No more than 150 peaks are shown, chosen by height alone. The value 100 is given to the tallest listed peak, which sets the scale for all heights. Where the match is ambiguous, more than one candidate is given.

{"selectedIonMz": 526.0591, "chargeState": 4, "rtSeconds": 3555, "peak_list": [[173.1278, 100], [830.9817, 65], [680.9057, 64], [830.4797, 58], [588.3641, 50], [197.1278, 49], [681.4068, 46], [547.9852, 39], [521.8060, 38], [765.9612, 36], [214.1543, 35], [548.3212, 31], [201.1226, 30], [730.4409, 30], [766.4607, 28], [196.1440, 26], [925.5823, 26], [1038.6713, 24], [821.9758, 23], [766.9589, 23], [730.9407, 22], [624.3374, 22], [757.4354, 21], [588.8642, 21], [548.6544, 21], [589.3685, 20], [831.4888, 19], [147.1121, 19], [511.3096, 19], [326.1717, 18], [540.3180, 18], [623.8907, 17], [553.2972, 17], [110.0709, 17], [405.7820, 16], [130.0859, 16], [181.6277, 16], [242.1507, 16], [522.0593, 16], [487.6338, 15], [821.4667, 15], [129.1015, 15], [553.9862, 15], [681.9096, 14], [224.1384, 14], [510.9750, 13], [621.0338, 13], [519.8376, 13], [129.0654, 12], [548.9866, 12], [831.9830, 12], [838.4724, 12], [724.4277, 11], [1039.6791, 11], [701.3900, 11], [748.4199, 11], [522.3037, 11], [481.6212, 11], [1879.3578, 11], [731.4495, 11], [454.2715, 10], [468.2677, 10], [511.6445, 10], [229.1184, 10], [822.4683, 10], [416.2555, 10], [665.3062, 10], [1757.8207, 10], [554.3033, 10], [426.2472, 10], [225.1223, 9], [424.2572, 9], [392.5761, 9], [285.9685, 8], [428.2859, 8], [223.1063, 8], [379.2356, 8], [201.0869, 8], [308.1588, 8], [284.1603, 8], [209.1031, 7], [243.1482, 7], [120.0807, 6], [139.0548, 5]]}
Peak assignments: {"147.1121": "y1", "428.2859": "y4", "405.7820": "y7^2", "925.5823": "y8", "1038.6713": "y9", "519.8376": "y9^2", "588.3641": "y10^2", "392.5761": "y10^3", "623.8907": "y11^2", "416.2555": "y11^3", "680.9057": "y12^2", "454.2715": "y12^3", "730.4409": "y13^2", "765.9612": "y14^2", "510.9750": "y14^3", "830.4797": "y15^2", "553.9862": "y15^3", "242.1507": "b2", "129.1015": "y1-H2O", "130.0859": "y1-NH3", "757.4354": "y14-NH3^2", "821.4667": "y15-H2O^2", "821.9758": "y15-NH3^2", "224.1384": "b2-H2O", "225.1223": "b2-NH3", "326.1717": "b3-NH3", "424.2572": "b4-H2O", "553.2972": "b5-H2O", "624.3374": "b6-H2O", "214.1543": "a2", "521.8060": "parent-NH3^4", "173.1278": "int. TV-CO", "201.0869": "int. EA", "201.1226": "int. TV", "209.1031": "int. AH", "229.1184": "int. VE", "110.0709": "imm H", "511.3096": "y14^3 13C", "511.6445": "y14^3 13C2", "522.0593": "parent-NH3^4 13C", "554.3033": "b5-H2O 13C", "588.8642": "y10^2 13C", "589.3685": "y10^2 13C2", "681.4068": "y12^2 13C", "681.9096": "y12^2 13C2", "730.9407": "y13^2 13C", "766.4607": "y14^2 13C", "766.9589": "y14^2 13C2", "830.9817": "y15^2 13C", "831.4888": "y15^2 13C2", "831.9830": "y15^2 13C3", "1039.6791": "y9 13C"}
Leading candidate: QITVEAVNAHLDILRPAIK, 99%
Mods: none; Theoretical neutral mass: 2100.2055 Da; Matched intensity: 73%; Bond coverage: 12 of 18; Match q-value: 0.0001; Residues the ladder does not order: Q1-I2, T3-V4, I13-R15, P16-I18

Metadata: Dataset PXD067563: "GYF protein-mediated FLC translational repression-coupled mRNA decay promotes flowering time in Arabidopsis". Species sampled: Arabidopsis thaliana. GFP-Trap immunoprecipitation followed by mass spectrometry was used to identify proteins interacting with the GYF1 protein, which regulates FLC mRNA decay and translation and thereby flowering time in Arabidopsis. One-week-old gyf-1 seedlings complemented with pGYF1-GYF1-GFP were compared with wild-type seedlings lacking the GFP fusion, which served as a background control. Experimental condition: material: seedlings; time: 1 week old; genotype: wild type; treatment: GFP-Trap pull-down; extract: GFP-Trap immunoprecipitate, on-bead digest. The peptides result from digestion with trypsin. Note that the data were acquired on Orbitrap Eclipse with HCD fragmentation.